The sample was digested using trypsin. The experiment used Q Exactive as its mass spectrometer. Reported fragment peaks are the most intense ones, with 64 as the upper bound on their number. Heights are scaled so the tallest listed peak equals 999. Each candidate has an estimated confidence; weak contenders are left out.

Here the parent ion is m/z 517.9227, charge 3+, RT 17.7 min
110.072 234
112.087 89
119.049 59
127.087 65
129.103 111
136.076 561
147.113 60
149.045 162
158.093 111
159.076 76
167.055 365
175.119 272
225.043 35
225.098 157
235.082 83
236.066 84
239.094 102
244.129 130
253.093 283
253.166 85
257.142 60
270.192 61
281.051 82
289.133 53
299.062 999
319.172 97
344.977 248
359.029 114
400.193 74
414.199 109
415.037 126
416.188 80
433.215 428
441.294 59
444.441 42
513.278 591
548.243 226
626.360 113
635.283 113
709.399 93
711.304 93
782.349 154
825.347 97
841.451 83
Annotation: 112.087 imm R-NH3, 127.087 b2-NH3^2, 136.076 imm Y, 158.093 y1-NH3, 175.119 y1, 253.166 b2-NH3, 257.142 b4^2, 270.192 b2, 319.172 y3, 400.193 internal RQD, 416.188 y4-NH3, 433.215 y4, 513.278 b4, 548.243 y5, 626.360 b5, 709.399 b6-H2O, 711.304 y6, 825.347 y7, 841.451 b7
Sequence: IRQDLTNYDNGSR
Match confidence: almost certain
Could also be: none
Modified residues: none | Molecular formula: C63H102N22O24 | Calculated mass: 1550.7437 Da | Precursor mass error: +1.6 ppm | Matched intensity: 45% | Backbone bonds with an ion: 9 of 12 | Observed mass: 1550.746 Da